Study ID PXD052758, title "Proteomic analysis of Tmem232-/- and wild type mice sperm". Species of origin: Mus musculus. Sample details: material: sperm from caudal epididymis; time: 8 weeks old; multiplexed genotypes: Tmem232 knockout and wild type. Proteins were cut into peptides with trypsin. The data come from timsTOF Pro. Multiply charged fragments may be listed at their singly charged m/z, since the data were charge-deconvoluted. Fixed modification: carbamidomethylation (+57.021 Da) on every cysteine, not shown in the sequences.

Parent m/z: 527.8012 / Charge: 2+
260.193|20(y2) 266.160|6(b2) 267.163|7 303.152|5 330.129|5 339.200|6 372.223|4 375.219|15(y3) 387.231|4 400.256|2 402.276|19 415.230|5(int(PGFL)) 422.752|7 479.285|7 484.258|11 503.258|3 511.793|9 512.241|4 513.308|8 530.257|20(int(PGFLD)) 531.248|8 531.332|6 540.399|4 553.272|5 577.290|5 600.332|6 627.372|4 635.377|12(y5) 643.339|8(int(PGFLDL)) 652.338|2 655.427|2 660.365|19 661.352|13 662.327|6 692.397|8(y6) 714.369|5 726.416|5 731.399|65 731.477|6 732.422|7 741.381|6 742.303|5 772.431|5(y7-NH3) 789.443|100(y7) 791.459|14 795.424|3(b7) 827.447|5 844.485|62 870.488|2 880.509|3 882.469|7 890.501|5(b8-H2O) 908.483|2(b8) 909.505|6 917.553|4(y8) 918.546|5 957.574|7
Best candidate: HKPGFLDLK (prob. 99%)
Calculated monoisotopic mass: 1053.5971 Da; Source protein: Talin-2 (Tln2, Q71LX4); Residues: 257-265